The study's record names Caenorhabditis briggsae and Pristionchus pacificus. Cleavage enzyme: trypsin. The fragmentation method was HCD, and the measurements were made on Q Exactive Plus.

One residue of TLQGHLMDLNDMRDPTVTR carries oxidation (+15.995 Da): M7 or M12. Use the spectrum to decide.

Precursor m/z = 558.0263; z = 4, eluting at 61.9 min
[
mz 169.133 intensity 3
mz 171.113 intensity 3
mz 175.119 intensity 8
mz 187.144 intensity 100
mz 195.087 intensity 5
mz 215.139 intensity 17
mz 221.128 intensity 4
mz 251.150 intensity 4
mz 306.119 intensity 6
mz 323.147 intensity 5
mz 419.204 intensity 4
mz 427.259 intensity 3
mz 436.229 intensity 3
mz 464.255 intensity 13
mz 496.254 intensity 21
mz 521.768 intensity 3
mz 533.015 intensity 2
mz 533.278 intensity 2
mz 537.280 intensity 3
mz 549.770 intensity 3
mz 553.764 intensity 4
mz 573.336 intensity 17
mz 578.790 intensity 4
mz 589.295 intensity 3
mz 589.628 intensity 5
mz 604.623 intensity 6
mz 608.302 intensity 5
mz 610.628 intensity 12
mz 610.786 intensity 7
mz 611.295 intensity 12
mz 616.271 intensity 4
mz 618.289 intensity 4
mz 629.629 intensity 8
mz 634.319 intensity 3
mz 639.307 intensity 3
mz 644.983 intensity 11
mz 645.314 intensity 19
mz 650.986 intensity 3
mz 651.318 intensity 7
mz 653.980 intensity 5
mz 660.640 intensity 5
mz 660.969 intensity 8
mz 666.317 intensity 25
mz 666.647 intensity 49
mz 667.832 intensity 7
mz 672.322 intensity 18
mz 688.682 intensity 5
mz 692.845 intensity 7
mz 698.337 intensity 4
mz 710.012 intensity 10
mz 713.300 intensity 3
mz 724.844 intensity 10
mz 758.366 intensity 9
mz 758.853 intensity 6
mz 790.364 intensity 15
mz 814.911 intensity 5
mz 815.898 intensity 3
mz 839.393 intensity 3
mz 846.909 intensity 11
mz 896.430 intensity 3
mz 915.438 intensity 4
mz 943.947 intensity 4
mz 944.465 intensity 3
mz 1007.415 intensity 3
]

The signal assigned to y8 2+ at 496.254, y10 2+ at 610.786 and y12 2+ at 724.844 is compatible with M12 and not with M7. Site = M12; peptide = TLQGHLMDLNDM[+15.9949]RDPTVTR.

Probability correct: 99%
Peak annotations: 175.119 y1; 187.144 a2; 195.087 internal GH; 215.139 b2; 251.150 internal HL; 323.147 internal QGH; 436.229 internal LQGH; 464.255 y8-CH4SO 2+; 496.254 y8 2+; 521.768 y9-CH4SO 2+; 537.280 b5; 553.764 y9 2+; 573.336 y5; 578.790 y10-CH4SO 2+; 610.628 y15 3+; 610.786 y10 2+; 629.629 y16 3+; 672.322 y17 3+; 692.845 y12-CH4SO 2+; 710.012 y18 3+; 724.844 y12 2+; 758.366 y13-CH4SO 2+; 790.364 y13 2+; 814.911 y14-CH4SO 2+; 846.909 y14 2+; 896.430 b8; 915.438 y15 2+; 943.947 y16 2+